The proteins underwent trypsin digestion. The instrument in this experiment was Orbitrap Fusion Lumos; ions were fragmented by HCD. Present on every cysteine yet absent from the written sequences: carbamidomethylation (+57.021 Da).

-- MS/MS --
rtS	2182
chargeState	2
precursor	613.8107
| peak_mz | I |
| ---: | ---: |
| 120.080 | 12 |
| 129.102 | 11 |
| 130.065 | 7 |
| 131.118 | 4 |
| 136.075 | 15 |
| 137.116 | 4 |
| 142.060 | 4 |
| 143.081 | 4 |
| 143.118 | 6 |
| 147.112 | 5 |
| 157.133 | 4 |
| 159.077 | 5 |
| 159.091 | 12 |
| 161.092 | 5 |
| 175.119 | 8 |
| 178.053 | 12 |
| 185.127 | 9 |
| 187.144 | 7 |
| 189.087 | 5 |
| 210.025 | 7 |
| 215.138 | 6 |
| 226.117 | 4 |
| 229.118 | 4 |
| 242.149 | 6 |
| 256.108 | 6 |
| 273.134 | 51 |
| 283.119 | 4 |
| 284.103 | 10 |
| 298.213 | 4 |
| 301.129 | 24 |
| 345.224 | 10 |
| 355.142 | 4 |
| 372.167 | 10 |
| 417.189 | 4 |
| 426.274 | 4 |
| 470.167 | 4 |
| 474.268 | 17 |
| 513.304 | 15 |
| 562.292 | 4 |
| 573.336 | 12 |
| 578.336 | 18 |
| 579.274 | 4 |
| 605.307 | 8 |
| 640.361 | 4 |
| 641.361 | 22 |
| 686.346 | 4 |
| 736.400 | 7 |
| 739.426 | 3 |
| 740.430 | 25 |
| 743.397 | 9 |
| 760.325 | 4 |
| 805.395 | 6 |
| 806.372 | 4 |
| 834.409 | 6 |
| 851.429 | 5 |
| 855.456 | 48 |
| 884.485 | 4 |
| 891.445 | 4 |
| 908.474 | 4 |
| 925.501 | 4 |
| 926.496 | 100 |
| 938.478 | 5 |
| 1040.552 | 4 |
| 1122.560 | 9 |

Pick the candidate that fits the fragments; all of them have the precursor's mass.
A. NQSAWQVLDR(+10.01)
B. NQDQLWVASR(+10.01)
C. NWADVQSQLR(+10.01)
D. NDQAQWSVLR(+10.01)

Answer C: NWADVQSQLR(+10.01).

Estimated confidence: 0.99
Peaks accounted for: imm(W) = 159.09; y1 = 185.13; QL internal = 242.15; a2 = 273.13; b2-H2O = 283.12; b2-NH3 = 284.10; y2 = 298.21; b2 = 301.13; b3-NH3 = 355.14; b3 = 372.17; y3 = 426.27; b4-NH3 = 470.17; y4 = 513.30; y5 = 641.36; y6 = 740.43; y7 = 855.46; y8 = 926.50